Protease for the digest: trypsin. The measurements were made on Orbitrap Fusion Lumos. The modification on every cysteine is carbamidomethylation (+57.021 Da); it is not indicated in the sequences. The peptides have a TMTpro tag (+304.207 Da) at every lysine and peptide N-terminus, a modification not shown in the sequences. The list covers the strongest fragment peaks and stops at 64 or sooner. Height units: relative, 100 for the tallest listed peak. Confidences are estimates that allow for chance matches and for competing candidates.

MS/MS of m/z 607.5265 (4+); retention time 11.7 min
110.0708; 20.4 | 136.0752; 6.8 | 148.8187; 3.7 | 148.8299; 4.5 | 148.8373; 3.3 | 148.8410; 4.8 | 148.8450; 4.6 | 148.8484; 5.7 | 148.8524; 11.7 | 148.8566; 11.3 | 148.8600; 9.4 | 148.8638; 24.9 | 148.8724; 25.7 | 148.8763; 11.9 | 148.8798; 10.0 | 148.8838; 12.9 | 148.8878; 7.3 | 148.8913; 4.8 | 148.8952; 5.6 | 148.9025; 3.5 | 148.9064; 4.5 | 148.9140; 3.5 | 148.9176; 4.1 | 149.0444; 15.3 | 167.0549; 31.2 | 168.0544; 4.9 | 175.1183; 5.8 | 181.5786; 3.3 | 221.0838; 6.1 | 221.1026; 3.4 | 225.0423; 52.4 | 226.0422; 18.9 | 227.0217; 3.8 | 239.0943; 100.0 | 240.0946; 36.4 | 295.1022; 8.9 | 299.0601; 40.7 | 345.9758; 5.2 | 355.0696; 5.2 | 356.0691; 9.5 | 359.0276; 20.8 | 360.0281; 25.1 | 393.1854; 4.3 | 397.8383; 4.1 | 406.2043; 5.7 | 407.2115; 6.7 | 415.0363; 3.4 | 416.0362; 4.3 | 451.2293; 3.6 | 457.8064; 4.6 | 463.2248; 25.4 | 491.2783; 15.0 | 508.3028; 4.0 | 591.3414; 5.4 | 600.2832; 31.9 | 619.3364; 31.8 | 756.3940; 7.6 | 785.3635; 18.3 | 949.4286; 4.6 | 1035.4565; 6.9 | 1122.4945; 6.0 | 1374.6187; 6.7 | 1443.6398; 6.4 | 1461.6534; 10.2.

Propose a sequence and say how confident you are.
{"GEQHGSSSGSSSSYGQHGSGSR": "99%"}

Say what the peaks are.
{"y1": 175.12, "y4": 406.20, "y5": 463.22, "y6": 600.28, "y8": 785.36, "y8++": 393.19, "y10": 1035.46, "y11": 1122.49, "b2": 491.28, "b3": 619.34, "b4": 756.39, "b5++": 407.21, "b12-H2O": 1374.62, "b13-H2O": 1461.65, "a3": 591.34, "imm H": 110.07, "imm Y": 136.08}

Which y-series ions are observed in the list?
y1, y4, y5, y6, y8, y10 and y11.

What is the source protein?
Hornerin (HRNR, Q86YZ3, Homo sapiens), residues 1910 to 1931.

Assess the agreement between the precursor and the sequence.
Calculation gives m/z 607.5265, hence an error of +0.1 ppm.

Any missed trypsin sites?
No missed cleavages.